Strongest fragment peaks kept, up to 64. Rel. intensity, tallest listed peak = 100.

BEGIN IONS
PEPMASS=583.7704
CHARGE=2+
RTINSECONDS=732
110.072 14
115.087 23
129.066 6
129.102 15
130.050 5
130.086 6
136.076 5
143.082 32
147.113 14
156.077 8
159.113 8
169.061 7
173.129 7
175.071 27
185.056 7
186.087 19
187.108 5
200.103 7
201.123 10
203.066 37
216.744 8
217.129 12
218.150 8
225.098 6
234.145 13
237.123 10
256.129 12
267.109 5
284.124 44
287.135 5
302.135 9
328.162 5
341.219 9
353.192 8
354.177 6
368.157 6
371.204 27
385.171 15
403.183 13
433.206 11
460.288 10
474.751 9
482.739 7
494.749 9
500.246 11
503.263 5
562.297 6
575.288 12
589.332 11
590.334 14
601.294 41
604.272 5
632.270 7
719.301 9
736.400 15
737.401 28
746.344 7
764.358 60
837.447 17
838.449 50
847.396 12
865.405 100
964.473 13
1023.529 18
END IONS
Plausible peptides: {"DSVTYTEHSK": "very strong"}
PTMs: none; Calculated mass: 1165.5251 Da; Precursor mass error: +1.0 ppm; Source protein: Histone H4 (A0A0F7SLM7); Species: Phaffia rhodozyma; Order taken from the database: D1-S2
Assigned peaks: immonium H at 110.072; y1-H2O at 129.102; y1-NH3 at 130.086; immonium Y at 136.076; y1 at 147.113; SV-CO internal at 159.113; VT-CO internal at 173.129; a2 at 175.071; b2-H2O at 185.056; SV internal at 187.108; VT internal at 201.123; b2 at 203.066; HS internal at 225.098; y2 at 234.145; EH internal at 267.109; b3-H2O at 284.124; b3 at 302.135; y3-H2O at 353.192; y3-NH3 at 354.177; TEH internal at 368.157; y3 at 371.204; b4-H2O at 385.171; b4 at 403.183; y7 2+ at 433.206; y8 2+ at 482.739; y4 at 500.246; y5 at 601.294; y6-H2O at 746.344; y6 at 764.358; y7-H2O at 847.396; y7 at 865.405; y8 at 964.473

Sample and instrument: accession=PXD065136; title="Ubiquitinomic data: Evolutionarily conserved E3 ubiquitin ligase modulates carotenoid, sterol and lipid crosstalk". Sample species: Phaffia rhodozyma. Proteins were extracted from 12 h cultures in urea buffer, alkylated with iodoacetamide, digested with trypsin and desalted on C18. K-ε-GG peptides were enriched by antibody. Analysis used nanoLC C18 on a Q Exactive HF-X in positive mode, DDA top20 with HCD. The sample: strain: CBS 6938; genotype: wild type; material: cells; time: 12 h culture; extract: K-ε-GG ubiquitin remnant peptide enrichment. The digesting enzyme was trypsin. The spectra come from Q Exactive HF-X, and fragmentation was by HCD.